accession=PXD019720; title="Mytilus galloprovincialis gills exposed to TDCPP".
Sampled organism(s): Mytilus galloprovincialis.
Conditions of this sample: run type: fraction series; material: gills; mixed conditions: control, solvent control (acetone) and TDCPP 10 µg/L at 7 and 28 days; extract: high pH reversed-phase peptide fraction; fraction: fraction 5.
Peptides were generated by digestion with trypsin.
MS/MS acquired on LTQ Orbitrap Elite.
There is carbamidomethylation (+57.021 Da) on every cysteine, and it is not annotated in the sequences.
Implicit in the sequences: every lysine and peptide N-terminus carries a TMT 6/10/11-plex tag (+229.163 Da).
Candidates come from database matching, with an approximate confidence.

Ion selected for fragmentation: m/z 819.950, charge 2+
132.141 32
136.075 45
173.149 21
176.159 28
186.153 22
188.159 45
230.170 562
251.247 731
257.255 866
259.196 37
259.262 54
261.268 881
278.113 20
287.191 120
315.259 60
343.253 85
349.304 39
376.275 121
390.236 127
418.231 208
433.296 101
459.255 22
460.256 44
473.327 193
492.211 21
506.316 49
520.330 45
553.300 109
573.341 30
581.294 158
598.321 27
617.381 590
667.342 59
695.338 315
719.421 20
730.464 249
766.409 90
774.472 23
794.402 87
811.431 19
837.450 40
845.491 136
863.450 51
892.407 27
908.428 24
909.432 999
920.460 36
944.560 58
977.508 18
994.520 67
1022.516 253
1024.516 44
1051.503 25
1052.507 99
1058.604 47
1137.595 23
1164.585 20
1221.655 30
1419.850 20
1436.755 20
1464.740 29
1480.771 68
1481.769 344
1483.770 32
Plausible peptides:
- GMYNVDLPSGK - confident, 99%
Modifications: only the fixed ones; Matched intensity: 53%; Bonds covered: 10 of 10; Neutral mass: 1637.885 Da
Fragment matches:
909.43	b6
617.38	y4
230.17	cleaved tag
695.34	b4
1022.52	b7
730.46	y5
418.23	b2
581.29	b3
845.49	y6
390.24	a2
376.28	y1
287.19	b1
553.30	a3
433.30	y2
766.41	a5
794.40	b5
994.52	a7
667.34	a4
944.56	y7
1058.60	y8
136.08	imm Y
520.33	y3
259.20	a1
1221.66	y9
892.41	b6-NH3
492.21	YNVD internal
278.11	YN internal
811.43	precursor-NH3²⁺